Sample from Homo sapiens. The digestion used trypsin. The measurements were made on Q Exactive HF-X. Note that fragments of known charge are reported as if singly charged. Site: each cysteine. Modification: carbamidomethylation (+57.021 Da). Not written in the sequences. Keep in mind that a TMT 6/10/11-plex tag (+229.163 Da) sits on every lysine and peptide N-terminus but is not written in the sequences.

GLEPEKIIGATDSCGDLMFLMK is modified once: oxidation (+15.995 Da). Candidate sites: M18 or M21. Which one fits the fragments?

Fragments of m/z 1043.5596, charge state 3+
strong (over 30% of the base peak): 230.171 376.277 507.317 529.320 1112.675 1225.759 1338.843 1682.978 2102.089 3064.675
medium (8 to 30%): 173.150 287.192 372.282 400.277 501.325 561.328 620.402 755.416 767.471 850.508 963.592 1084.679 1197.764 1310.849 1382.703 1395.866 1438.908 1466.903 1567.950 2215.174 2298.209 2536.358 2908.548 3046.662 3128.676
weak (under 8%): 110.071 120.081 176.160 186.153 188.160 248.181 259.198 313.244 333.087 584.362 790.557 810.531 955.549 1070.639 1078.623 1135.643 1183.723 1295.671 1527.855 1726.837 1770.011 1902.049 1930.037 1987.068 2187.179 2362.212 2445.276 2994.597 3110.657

Result: site M18, GLEPEKIIGATDSCGDLM(+15.99)FLMK. Putting the modification on M18 matches y2 at 507.317, y3 at 620.402 and y4 at 767.471; putting it on M21 does not.

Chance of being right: 99%
Assigned peaks: 120.081 -> imm(F) | 230.171 -> tag ion | 259.198 -> a1 | 287.192 -> b1 | 333.087 -> internal CGD | 372.282 -> a2 | 376.277 -> y1 | 400.277 -> b2 | 501.325 -> a3 | 507.317 -> y2 | 529.320 -> b3 | 584.362 -> internal PEK | 620.402 -> y3 | 755.416 -> b5 | 767.471 -> y4 | 810.531 -> internal PEKII | 850.508 -> y5-CH4SO | 963.592 -> y6-CH4SO | 1078.623 -> y7-CH4SO | 1084.679 -> a6 | 1112.675 -> b6 | 1135.643 -> y8-CH4SO | 1197.764 -> a7 | 1225.759 -> b7 | 1295.671 -> y9-CH4SO | 1310.849 -> a8 | 1338.843 -> b8 | 1382.703 -> y10-CH4SO | 1395.866 -> b9 | 1438.908 -> a10 | 1466.903 -> b10 | 1567.950 -> b11 | 1682.978 -> b12 | 1726.837 -> y14-CH4SO | 1770.011 -> b13 | 1902.049 -> a14 | 1930.037 -> b14 | 1987.068 -> b15 | 2102.089 -> b16 | 2187.179 -> a17 | 2215.174 -> b17 | 2298.209 -> b18-CH4SO | 2362.212 -> b18 | 2445.276 -> b19-CH4SO | 2536.358 -> y19-CH4SO | 3128.676 -> parent